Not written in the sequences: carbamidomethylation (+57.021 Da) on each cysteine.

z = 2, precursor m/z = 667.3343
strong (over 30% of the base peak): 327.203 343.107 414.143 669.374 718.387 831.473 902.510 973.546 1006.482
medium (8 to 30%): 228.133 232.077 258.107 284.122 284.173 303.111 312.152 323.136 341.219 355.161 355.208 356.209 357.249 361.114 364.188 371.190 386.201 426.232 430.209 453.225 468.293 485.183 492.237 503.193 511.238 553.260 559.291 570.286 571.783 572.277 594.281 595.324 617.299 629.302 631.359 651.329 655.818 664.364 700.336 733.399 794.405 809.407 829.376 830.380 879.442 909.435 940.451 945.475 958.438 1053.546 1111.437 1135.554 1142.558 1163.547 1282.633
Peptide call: EACAALSYLAHK [confident, 99%]
Modifications: only the fixed ones; Molecular formula: C58H92N16O18S; Monoisotopic mass: 1332.6496 Da; Precursor error: +3.3 ppm; Share of listed intensity explained: 37%
Labelled peaks:
| m/z | ion |
|---|---|
| 718.39 | y6 |
| 902.51 | y8 |
| 973.55 | y9 |
| 831.47 | y7 |
| 343.11 | b3-H2O |
| 414.14 | b4-H2O |
| 485.18 | b5-H2O |
| 503.19 | b5 |
| 631.36 | y5 |
| 594.28 | b11++ |
| 303.11 | internal ACA |
| 361.11 | b3 |
| 284.17 | y2 |
| 355.21 | y3 |
| 364.19 | internal LSY |
| 468.29 | y4 |

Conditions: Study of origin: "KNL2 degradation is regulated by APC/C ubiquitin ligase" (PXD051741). Origin (species): Arabidopsis thaliana. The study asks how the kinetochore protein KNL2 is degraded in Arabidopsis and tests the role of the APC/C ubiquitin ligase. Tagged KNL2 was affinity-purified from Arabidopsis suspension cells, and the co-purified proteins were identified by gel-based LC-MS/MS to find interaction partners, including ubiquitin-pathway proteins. Digested with trypsin. Instrument: maXis.